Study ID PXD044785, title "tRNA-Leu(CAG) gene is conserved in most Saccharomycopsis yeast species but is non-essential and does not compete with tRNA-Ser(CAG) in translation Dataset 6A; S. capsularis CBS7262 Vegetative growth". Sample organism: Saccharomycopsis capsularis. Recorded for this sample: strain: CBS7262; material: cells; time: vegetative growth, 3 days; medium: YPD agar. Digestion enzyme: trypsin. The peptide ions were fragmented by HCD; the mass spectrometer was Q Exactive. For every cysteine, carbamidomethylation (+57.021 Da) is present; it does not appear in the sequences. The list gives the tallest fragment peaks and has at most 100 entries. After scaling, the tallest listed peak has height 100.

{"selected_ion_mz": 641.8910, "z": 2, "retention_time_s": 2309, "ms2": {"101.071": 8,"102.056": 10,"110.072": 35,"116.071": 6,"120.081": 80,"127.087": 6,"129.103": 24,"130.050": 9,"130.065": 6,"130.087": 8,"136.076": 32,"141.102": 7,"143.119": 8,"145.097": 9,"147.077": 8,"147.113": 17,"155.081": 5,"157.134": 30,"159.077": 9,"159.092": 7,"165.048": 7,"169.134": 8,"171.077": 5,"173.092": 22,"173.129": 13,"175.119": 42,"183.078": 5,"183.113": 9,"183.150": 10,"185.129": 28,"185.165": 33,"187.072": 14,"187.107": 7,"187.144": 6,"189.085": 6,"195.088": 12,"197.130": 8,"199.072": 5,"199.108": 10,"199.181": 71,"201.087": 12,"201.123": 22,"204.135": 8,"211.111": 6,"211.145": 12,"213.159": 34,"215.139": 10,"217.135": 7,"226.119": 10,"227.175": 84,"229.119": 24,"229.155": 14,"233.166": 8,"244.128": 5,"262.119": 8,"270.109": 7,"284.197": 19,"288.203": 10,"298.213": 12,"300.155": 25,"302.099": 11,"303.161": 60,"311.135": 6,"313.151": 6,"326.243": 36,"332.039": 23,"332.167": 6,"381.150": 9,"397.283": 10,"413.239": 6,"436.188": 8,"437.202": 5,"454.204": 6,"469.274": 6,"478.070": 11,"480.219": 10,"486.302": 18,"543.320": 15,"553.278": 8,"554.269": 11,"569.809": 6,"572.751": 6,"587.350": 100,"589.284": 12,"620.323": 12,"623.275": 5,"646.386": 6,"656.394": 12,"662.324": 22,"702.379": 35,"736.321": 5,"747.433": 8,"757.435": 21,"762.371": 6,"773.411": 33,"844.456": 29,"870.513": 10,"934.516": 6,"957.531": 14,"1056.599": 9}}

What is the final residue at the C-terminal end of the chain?
The residue is arginine (R).

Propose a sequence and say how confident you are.
* LIVLAAN[Deamidated]TPTLR, 99%

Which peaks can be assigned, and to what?
y1 175.119, a2 199.181, b2 227.175, int VLA 284.197, y2 288.203, int TPT 300.155, b3 326.243, int IVLA 397.283, int TPTL 413.239, y4-17 469.274, y4 486.302, y5 587.350, y6 702.379, y7 773.411, y8 844.456, y9 957.531, y10 1056.599

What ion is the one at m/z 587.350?
Peak m/z 587.350 -> y5: the last 5 residues (TPTLR), charge 1+.

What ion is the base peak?
mz=587.350; ion=y5; description=the last 5 residues (TPTLR), charge 1+

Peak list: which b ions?
b2 and b3.

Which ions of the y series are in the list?
y1, y2, y4, y5, y6, y7, y8, y9 and y10.